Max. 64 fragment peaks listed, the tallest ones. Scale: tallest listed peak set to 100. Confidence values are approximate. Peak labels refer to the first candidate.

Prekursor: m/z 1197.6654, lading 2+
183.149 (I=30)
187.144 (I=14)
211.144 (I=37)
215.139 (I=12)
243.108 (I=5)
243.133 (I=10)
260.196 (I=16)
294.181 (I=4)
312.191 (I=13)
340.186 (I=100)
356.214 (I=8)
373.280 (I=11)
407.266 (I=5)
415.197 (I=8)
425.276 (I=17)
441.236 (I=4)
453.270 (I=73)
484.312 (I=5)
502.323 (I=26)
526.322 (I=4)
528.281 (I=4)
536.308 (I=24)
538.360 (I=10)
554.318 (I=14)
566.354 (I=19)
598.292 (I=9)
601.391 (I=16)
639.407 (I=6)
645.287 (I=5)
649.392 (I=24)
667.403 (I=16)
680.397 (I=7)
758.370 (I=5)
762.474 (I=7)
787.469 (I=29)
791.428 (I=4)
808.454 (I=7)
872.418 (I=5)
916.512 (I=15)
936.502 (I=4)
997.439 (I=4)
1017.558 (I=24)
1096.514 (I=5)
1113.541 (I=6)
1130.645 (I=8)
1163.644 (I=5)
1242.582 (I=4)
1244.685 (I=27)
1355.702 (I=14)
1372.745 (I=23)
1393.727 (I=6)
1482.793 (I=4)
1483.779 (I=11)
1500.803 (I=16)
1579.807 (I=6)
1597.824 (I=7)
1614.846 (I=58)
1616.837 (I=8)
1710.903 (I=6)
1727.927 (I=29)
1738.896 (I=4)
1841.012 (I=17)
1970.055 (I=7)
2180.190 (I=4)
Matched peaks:
183.149	internal-LP-CO
187.144	a2
211.144	internal-LP
215.139	b2
243.108	internal-NQ
243.133	internal-LE
260.196	y2
294.181	b3-H2O
312.191	b3
340.186	internal-PLE
356.214	internal-LEL
373.280	y3
407.266	b4-H2O
415.197	internal-EWV
425.276	b4
453.270	internal-LPLE
484.312	y4-H2O
502.323	y4
526.322	a5
528.281	internal-WVEI
536.308	b5-H2O
554.318	b5
566.354	internal-PLELI
601.391	y5
639.407	a6
649.392	b6-H2O
667.403	b6
680.397	internal-PLELIN
762.474	b7-H2O
787.469	y6
916.512	y7
1017.558	y8
1130.645	y9
1244.685	y10
1372.745	y11
1482.793	y12-H2O
1483.779	y12-NH3
1500.803	y12
1597.824	y13-NH3
1614.846	y13
1710.903	y14-NH3
1727.927	y14
1841.012	y15
1970.055	y16
2180.190	y18
Proposed peptides:
1. TLPLELINQQNLTEWVEILK, probability 0.99
Share of listed intensity explained: 88% | Measured neutral mass: 2393.316 Da | Order not shown by the fragments: T1-L2, L19-K20

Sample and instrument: Species of origin: Rattus norvegicus. The sample: material: bone marrow mesenchymal stem cells (lysate); pull-down: anti-IPO7 antibody; extract: immunoprecipitate. The digesting enzyme was trypsin. For these measurements the instrument was Q Exactive. Fragment peaks have been charge-reduced to 1+ wherever their charge could be determined.